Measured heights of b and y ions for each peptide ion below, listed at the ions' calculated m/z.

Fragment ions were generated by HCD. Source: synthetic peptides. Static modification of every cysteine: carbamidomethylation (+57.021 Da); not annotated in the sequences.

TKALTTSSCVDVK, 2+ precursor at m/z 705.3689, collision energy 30
147.113|26 <y1>
230.150|66 <b2>
246.181|37 <y2>
301.187|32 <b3>
361.208|11 <y3>
414.271|23 <b4>
515.319|9 <b5>
616.366|4 <b6>
620.307|7 <y5>
654.845|13 <y12++>
707.339|11 <y6>
794.371|24 <y7>
895.419|50 <y8>
996.467|86 <y9>
1109.551|45 <y10>
1164.557|31 <b11>
1180.588|100 <y11>
1263.625|5 <b12>

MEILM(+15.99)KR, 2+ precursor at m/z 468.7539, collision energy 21
175.119|10 <y1>
261.090|100 <b2>
303.214|9 <y2>
338.712|83 <y5++>
374.174|25 <b3>
403.234|31 <y6++>
450.249|23 <y3>
487.258|4 <b4>
563.333|56 <y4>
634.294|3 <b5>
676.417|96 <y5>
762.389|1 <b6>
805.460|32 <y6>

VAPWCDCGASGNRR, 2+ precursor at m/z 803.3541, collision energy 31
171.113|4 <b2>
175.119|11 <y1>
268.166|2 <b3>
331.220|1 <y2>
439.206|57 <y8++>
496.720|2 <y9++>
576.735|4 <y10++>
589.316|1 <y5>
669.775|3 <y11++>
717.375|2 <y7>
718.301|100 <y12++>
729.302|7 <b6>
753.820|18 <y13++>
877.406|23 <y8>
992.433|3 <y9>
1152.463|2 <y10>
1338.543|2 <y11>
1431.589|3 <b13>
1435.595|1 <y12>

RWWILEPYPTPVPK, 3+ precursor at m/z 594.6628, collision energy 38
147.113|11 <y1>
244.166|100 <y2>
265.137|2 <b3++>
319.697|8 <y6++>
321.679|1 <b4++>
343.188|6 <b2>
343.234|3 <y3>
378.221|2 <b5++>
401.229|2 <y7++>
440.287|42 <y4>
442.742|1 <b6++>
449.755|2 <y8++>
529.267|31 <b3>
541.334|9 <y5>
627.361|4 <y11++>
638.387|62 <y6>
642.351|86 <b4>
755.435|53 <b5>
801.451|11 <y7>
884.478|72 <b6>
898.503|21 <y8>
981.531|1 <b7>
1027.546|1 <y9>
1144.594|2 <b8>

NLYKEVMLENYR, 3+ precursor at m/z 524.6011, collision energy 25
175.119|12 <y1>
228.134|24 <b2>
291.138|3 <y4++>
338.182|4 <y2>
347.680|16 <y5++>
374.205|4 <b6++>
391.198|3 <b3>
413.200|10 <y6++>
452.225|34 <y3>
581.268|98 <y4>
591.303|16 <y9++>
648.335|11 <b5>
672.834|100 <y10++>
694.352|82 <y5>
699.342|4 <b11++>
729.376|14 <y11++>
747.404|44 <b6>
825.392|21 <y6>
878.444|39 <b7>
991.528|4 <b8>
1053.503|12 <y8>

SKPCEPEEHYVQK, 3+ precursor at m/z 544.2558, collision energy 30
147.113|12 <y1>
157.097|2 <b3++>
216.134|25 <b2>
275.171|5 <y2>
337.685|3 <y5++>
374.240|3 <y3>
473.218|9 <b4>
515.254|15 <y8++>
537.303|6 <y4>
547.732|2 <b9++>
629.264|2 <b10++>
659.790|7 <y10++>
674.362|3 <y5>
678.798|3 <b11++>
699.313|3 <b6>
708.317|100 <y11++>
803.405|3 <y6>
932.447|4 <y7>
1029.500|16 <y8>
1158.543|5 <y9>

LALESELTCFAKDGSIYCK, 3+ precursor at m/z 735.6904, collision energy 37
147.113|22 <y1>
185.128|100 <b2>
298.213|12 <b3>
307.143|81 <y2>
427.255|4 <b4>
470.207|45 <y3>
583.291|7 <y4>
670.323|4 <y5>
674.805|13 <y11++>
725.329|12 <y12++>
727.344|30 <y6>
781.871|6 <y13++>
842.371|36 <y7>
889.908|11 <y15++>
954.429|6 <y16++>
970.466|25 <y8>
1041.503|32 <y9>
1188.572|23 <y10>
1348.602|18 <y11>
1449.650|17 <y12>
1562.734|5 <y13>